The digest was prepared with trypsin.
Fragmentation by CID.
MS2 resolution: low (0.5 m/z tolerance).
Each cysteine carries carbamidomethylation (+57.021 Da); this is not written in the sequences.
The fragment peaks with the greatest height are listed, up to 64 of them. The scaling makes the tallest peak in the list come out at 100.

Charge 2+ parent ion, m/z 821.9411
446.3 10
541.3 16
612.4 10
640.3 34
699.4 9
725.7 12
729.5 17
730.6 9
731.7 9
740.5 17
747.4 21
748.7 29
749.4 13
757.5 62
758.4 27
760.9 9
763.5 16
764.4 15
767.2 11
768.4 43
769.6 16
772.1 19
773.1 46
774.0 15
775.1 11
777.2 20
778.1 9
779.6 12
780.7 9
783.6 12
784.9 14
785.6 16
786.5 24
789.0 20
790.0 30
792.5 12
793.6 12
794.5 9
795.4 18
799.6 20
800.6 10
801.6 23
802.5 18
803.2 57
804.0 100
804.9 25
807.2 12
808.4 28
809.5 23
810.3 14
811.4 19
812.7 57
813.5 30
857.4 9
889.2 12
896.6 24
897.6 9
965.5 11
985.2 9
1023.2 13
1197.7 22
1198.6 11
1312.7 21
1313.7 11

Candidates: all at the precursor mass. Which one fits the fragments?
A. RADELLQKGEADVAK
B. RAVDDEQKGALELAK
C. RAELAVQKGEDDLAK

Answer: C, RAELAVQKGEDDLAK. Ion types: b and y; matched: 1 for A, 2 for B and 9 for C.

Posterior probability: 0.99
What each peak is:
* 446.3 = y4
* 747.4 = y7
* 541.3 = b5
* 640.3 = b6
* 768.4 = b7
* 896.6 = b8
* 1197.7 = b11
* 1312.7 = b12
* 857.4 = y8-H2O
* 612.4 = a6
* 812.7 = parent-H2O++
* 769.6 = b7 isotope
* 897.6 = b8 isotope
* 1198.6 = b11 isotope
* 1313.7 = b12 isotope